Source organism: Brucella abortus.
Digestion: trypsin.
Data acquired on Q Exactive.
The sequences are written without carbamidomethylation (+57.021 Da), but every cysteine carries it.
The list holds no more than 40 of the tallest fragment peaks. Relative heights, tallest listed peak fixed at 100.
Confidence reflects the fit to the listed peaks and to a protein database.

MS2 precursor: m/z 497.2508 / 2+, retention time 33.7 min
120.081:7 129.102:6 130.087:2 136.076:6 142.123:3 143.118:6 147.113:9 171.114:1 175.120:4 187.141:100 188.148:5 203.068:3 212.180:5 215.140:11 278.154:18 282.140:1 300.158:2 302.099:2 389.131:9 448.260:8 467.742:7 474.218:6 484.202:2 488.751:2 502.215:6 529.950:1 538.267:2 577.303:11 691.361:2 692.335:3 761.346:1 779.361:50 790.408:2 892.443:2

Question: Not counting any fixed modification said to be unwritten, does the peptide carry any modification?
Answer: No modification to report.

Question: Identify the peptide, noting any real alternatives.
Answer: TLSDEGIMK [99%]

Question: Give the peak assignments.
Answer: 129.10 y1-H2O | 130.09 y1-NH3 | 143.12 internal GI-CO | 147.11 y1 | 171.11 internal GI | 203.07 internal SD | 215.14 b2 | 278.15 y2 | 300.16 internal EGI | 302.10 internal DEG | 389.13 internal SDEG | 448.26 y4 | 577.30 y5 | 692.34 y6 | 761.35 y7-H2O | 779.36 y7 | 892.44 y8

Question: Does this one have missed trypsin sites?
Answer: Zero.